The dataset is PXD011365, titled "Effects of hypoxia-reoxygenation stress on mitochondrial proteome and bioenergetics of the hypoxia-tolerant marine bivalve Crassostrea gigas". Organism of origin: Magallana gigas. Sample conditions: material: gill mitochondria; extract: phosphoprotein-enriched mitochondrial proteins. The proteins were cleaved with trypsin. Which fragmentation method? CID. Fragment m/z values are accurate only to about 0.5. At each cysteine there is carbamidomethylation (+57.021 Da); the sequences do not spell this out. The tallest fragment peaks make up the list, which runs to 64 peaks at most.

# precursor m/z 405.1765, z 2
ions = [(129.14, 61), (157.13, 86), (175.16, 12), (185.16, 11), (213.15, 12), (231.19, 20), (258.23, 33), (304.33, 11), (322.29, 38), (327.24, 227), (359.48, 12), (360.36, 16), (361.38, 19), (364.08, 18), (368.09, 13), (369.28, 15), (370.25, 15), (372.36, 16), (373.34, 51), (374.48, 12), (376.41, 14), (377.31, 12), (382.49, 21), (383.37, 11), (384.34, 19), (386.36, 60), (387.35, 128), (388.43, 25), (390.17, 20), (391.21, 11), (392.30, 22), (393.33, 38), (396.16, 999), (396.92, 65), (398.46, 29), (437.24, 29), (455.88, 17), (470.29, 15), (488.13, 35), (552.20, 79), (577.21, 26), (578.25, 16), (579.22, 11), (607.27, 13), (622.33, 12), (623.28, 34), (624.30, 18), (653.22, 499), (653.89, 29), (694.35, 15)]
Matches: {"GVTDDM(ox)R": "confident"}
PTMs: oxidation on M6 | Formula: C30H52N10O14S | Precursor mass error: -0.1 ppm | Matched intensity: 71% | Order not shown by the fragments: G1-V2, M6-R7
Assignments: y2 (322.29), y3 (437.24), y4 (552.20), y5 (653.22), y5^2+ (327.24), b2 (157.13), b3 (258.23), b4 (373.34), b5 (488.13), a2 (129.14), parent-18^2+ (396.16), b4 13C (374.48)